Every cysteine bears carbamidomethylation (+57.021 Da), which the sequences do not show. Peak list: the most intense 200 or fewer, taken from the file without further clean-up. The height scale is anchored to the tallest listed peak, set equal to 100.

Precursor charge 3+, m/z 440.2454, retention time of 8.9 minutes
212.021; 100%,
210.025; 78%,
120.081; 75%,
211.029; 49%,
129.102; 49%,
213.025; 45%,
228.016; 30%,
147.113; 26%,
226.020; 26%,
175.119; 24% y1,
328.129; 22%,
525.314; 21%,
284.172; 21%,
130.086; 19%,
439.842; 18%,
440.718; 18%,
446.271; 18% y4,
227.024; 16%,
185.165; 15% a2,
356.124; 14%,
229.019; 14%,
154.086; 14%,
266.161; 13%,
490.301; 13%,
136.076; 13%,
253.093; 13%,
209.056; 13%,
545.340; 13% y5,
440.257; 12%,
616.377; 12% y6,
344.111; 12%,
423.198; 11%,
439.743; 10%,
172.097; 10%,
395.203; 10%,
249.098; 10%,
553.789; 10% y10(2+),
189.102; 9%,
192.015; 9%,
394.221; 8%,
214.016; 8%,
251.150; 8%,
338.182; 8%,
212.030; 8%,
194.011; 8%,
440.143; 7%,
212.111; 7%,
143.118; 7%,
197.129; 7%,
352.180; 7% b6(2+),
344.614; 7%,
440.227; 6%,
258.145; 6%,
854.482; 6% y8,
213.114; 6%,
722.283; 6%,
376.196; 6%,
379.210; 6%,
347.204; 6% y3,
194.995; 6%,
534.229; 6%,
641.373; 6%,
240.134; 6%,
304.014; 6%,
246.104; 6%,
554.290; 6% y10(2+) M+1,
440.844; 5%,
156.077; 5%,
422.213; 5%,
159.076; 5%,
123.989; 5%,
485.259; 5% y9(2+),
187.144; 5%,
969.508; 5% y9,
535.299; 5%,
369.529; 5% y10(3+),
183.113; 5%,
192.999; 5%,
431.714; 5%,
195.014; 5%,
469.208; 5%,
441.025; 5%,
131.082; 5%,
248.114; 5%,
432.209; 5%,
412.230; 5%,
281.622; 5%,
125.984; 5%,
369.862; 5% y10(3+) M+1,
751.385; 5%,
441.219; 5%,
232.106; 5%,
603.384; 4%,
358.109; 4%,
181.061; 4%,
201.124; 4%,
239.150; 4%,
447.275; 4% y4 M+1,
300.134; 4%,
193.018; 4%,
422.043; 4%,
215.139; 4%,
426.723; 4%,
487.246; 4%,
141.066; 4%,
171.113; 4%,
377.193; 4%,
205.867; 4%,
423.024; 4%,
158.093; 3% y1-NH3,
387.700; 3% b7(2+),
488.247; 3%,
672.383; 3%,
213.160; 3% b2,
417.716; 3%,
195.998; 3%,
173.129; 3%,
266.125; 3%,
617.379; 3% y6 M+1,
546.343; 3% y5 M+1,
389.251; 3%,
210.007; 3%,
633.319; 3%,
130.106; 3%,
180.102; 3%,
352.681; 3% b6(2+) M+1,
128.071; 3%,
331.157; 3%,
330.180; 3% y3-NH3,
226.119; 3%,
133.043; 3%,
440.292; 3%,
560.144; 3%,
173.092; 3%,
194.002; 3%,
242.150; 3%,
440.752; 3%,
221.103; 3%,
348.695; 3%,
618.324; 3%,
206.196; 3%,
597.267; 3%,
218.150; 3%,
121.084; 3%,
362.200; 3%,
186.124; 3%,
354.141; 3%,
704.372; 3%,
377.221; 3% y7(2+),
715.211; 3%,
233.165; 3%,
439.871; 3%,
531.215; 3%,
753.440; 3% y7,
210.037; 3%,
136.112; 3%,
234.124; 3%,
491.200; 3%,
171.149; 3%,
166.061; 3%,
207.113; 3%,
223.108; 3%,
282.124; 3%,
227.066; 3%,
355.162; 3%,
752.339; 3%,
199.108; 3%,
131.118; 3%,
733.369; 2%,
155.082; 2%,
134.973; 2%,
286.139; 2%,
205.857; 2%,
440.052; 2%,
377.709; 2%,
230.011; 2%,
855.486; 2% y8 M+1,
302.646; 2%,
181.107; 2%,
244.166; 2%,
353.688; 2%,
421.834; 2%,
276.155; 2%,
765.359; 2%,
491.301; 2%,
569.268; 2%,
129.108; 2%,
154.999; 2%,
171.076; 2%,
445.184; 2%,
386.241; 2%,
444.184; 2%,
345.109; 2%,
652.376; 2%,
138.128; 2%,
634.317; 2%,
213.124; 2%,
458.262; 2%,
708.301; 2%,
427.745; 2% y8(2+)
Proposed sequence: VLHDTHAVVTAR
Probability correct: 90%
Modifications: none | Formula: C57H95N19O17 | Calculated mass: 1317.7153 Da | Cleavages seen: 9 of 11 | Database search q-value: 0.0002 | From protein: Adenosine deaminase domain-containing protein 1 (ADAD1, Q96M93) | Precursor neutral mass: 1317.714 Da | Order taken from the database: V1-L2, T10-A11

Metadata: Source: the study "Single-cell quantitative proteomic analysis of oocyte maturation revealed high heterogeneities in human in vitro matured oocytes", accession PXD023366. Sample origin: Homo sapiens. Sample details: material: oocyte (single cell); time: metaphase II; treatment: in vitro maturation. The peptides result from digestion with trypsin. Fragmentation by HCD; spectra measured on Q Exactive HF.